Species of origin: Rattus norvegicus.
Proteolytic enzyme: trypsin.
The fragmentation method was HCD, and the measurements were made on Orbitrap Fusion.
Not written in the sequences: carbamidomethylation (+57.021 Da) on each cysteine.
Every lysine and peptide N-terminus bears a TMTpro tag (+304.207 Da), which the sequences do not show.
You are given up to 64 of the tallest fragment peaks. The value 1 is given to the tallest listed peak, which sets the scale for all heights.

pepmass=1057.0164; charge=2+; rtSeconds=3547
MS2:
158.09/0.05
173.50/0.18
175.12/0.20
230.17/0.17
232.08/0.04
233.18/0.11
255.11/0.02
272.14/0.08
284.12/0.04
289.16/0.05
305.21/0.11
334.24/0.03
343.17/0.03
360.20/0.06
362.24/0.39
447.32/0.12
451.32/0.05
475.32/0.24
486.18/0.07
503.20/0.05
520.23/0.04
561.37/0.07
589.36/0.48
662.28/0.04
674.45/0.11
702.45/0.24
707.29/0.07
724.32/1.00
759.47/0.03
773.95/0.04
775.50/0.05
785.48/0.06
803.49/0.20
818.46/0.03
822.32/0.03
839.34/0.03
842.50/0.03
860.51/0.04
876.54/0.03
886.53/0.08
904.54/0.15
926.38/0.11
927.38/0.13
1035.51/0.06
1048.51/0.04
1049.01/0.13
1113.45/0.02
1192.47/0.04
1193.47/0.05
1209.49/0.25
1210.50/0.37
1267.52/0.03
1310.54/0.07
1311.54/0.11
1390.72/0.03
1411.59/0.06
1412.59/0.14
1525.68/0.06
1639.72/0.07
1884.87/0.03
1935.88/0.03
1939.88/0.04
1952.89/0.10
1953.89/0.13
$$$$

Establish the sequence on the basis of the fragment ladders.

Given a precursor m/z of 1057.0164 and a charge of 2+, the neutral mass equals 2112.018 Da.

From a start of water plus a proton (19.018), the y ions read from the C-terminal end:
y1 175.12: +156.10 = R
y2 289.16: +114.04 = N
y3 360.20: +71.04 = A
y4 520.23: +160.03 = C(+57.02)
y6 724.32: +204.09 = a mass that would fit F + G
y7 839.34: +115.02 = D
y8 926.38: +87.04 = S
y? 1209.49: +283.11 = a gap, left open
y? 1310.54: +101.05 = T
y? 1411.59: +101.05 = T
Beyond the last y ion, up to the whole peptide (MH+): 701.44 = a gap, left open

With a proton (1.007) as the starting point, the b ladder from the N-terminus reads:
b1 362.24: +361.23 = G with the terminal +304.21
b2 475.32: +113.08 = L/I
b3 589.36: +114.04 = N
b4 702.45: +113.09 = L/I
b5 803.49: +101.04 = T
b6 904.54: +101.05 = T

So far the sequence reads GLNLTT[283.11]SD[204.09]CANR, with masses in place of the unread parts. L = Leu or Ile.

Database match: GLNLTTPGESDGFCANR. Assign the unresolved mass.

PGE accounts for the 283.11 gap (calc. 283.117).
GF accounts for the 204.09 gap (calc. 204.090).
Total: 2112.023 Da calculated, 2112.018 Da from the precursor.

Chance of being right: 0.99
Fragment matches: 175.12 y1, 289.16 y2, 360.20 y3, 520.23 y4, 724.32 y6, 839.34 y7, 926.38 y8, 1209.49 y11, 1310.54 y12, 1411.59 y13, 362.24 b1, 475.32 b2, 589.36 b3, 702.45 b4, 803.49 b5, 904.54 b6, 158.09 y1-NH3, 272.14 y2-NH3, 343.17 y3-NH3, 503.20 y4-NH3, 707.29 y6-NH3, 822.32 y7-NH3, 1192.47 y11-NH3, 785.48 b5-H2O, 886.53 b6-H2O, 334.24 a1, 447.32 a2, 561.37 a3, 674.45 a4, 775.50 a5, 876.54 a6, 1048.51 p-NH3++, 232.08 CA internal, 284.12 PGE internal, 486.18 PGESD internal, 305.21 cleaved tag, 1193.47 y11-NH3 isotope, 1210.50 y11 isotope